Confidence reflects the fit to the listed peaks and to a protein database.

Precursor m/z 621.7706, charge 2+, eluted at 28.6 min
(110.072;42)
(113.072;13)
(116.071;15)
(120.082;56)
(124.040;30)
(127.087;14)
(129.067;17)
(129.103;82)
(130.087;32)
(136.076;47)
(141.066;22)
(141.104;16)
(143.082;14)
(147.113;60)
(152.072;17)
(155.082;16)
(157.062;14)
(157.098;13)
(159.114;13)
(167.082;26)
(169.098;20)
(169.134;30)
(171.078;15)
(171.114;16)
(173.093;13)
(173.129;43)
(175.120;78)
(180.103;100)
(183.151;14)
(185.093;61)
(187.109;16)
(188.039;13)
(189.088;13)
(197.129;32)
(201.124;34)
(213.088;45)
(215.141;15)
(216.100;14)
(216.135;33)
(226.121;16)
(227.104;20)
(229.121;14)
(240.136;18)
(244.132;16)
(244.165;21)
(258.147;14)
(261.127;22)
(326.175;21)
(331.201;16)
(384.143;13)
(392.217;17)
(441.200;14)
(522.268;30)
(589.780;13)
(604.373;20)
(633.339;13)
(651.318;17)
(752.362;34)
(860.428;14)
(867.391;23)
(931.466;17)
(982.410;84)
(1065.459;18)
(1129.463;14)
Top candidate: IM[Oxidation]DDTEAFER
Probability correct: 99%
Not ruled out: none found
Theoretical neutral mass: 1241.5234 Da
Error: +2.6 ppm
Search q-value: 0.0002
Measured neutral mass: 1241.527 Da
Order not fixed by the main ion series: A7-E9
Identified fragments: {"y1": 175.120, "y4": 522.268, "y5": 651.318, "y6": 752.362, "y7": 867.391, "y8": 982.410, "y9": 1129.463, "b2": 261.127, "y9-64": 1065.459, "b2-64": 197.129, "immonium F": 120.082}

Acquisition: Proteolytic enzyme: trypsin. Instrument used: Q Exactive HF-X. Fragmentation used: HCD.